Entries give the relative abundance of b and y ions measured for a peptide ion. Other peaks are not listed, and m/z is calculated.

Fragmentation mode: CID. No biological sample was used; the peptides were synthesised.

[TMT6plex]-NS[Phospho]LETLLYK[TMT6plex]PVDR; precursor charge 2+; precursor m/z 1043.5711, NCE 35
344.213	190	b1
389.214	20	y3
486.267	799	y4
503.798	30	y6^2+
511.211	110	b2
560.340	220	y7^2+
616.882	70	y8^2+
624.296	40	b3
667.406	60	y9^2+
731.927	30	y10^2+
753.338	380	b4
788.469	180	y11^2+
800.941	150	b9^2+
843.525	919	y5
849.468	80	b10^2+
854.386	280	b5
871.968	140	y12^2+
899.002	360	b11^2+
956.515	849	b12^2+
967.470	280	b6
1006.588	999	y6
1080.554	280	b7
1119.672	709	y7
1232.756	410	y8
1243.617	290	b8
1333.804	669	y9
1462.847	320	y10
1575.931	490	y11
1600.875	579	b9
1742.929	80	y12
1796.996	100	b11
1912.023	749	b12

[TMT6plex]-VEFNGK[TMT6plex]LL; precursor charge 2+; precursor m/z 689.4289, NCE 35
329.239	219	b1
330.236	31	y4^2+
458.281	312	b2
567.340	874	b6^2+
602.444	62	y3
605.350	94	b3
623.882	999	b7^2+
659.465	219	y4
719.393	156	b4
773.508	250	y5
776.414	62	b5
920.577	375	y6
1049.619	468	y7

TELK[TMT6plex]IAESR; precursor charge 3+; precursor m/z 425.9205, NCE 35
131.579	10	y2^2+
175.119	70	y1
231.098	250	b2
231.619	30	y4^2+
262.151	80	y2
288.161	20	y5^2+
344.182	120	b3
351.223	819	b4^2+
391.194	390	y3
407.765	509	b5^2+
443.284	210	b6^2+
462.231	639	y4
466.790	370	y6^2+
507.805	60	b7^2+
523.332	999	y7^2+
551.321	90	b8^2+
575.315	350	y5
587.853	30	y8^2+
701.440	50	b4

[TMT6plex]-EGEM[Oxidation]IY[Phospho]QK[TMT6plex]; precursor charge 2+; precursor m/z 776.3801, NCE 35
359.213	480	b1
376.276	410	y1
416.234	190	b2
430.728	60	y4^2+
504.334	210	y2
545.277	999	b3
692.312	250	b4
747.364	639	y3
805.396	220	b5
860.448	350	y4
1007.483	380	y5
1048.426	170	b6
1136.526	40	y6
1176.485	340	b7
1193.547	490	y7

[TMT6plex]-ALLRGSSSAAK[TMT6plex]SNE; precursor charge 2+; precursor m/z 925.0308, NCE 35
301.207	40	b1
414.291	60	b2
511.769	20	y8^2+
527.375	60	b3
536.819	10	b9^2+
572.338	10	b10^2+
661.847	30	y11^2+
683.477	70	b4
706.393	100	y4
718.389	30	y12^2+
740.498	10	b5
750.967	270	b11^2+
774.931	40	y13^2+
777.430	160	y5
794.483	120	b12^2+
827.530	130	b6
848.468	90	y6
851.504	999	b13^2+
914.562	20	b7
935.500	20	y7
1001.594	40	b8
1022.532	50	y8
1072.631	40	b9
1109.564	40	y9
1143.668	60	b10
1166.585	180	y10
1322.686	30	y11
1435.770	10	y12
1500.926	10	b11
1548.854	20	y13

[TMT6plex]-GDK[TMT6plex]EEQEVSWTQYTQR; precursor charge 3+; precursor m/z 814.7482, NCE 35
287.192	29	b1
380.242	14	b3^2+
398.701	14	y6^2+
402.219	203	b2
404.225	29	y3
444.763	159	b4^2+
491.741	29	y7^2+
509.284	217	b5^2+
567.289	130	y4
573.314	217	b6^2+
584.791	14	y9^2+
637.835	825	b7^2+
649.312	43	y10^2+
687.369	594	b8^2+
695.347	145	y5
713.341	43	y11^2+
730.885	304	b9^2+
759.477	87	b3
777.863	58	y12^2+
796.395	999	y6
823.925	58	b10^2+
842.384	29	y13^2+
874.449	116	b11^2+
888.519	29	b4
938.478	174	b12^2+
982.474	188	y7
1017.562	29	b5
1020.010	159	b13^2+
1021.013	565	y14^2+
1069.506	550	y8
1070.534	188	b14^2+
1134.563	203	b15^2+
1145.620	72	b6
1168.575	232	y9
1274.663	58	b7
1297.617	72	y10
1373.731	43	b8
1425.676	101	y11
1554.718	29	y12
1646.843	14	b10